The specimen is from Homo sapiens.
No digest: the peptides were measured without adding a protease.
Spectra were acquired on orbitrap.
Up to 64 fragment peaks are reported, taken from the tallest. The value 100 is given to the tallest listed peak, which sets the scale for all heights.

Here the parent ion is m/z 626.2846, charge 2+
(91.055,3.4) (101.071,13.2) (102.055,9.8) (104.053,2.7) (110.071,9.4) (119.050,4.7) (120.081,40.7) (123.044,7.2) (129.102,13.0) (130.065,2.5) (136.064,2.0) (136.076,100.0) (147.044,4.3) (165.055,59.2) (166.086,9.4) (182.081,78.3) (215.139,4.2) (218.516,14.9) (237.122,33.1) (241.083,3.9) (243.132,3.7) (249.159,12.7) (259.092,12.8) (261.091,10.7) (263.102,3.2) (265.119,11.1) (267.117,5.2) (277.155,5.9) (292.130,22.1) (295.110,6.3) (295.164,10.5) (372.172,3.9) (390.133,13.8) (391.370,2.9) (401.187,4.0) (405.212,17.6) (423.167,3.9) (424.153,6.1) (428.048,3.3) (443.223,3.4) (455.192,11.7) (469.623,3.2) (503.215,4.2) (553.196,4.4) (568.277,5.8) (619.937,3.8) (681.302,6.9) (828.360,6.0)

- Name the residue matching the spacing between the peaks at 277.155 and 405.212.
  Difference 128.057, in line with glutamine (Q) (residue mass 128.059).

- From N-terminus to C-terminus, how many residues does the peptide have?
  Number of residues: 9.

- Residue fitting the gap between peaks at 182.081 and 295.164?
  Observed 113.083, residue mass 113.084, matched to leucine or isoleucine (L/I).

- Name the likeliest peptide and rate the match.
  1. IYQYMEEIY | almost certain

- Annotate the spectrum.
    101.071 immonium Q
  102.055 immonium E
  104.053 immonium M
  136.076 immonium Y
  182.081 y1
  249.159 a2
  277.155 b2
  295.164 y2
  390.133 int MEE
  405.212 b3
  423.167 int QYM
  424.153 int YME
  455.192 int YQY
  503.215 int MEEI
  553.196 int YMEE
  568.277 b4
  681.302 b5-H2O
  828.360 b6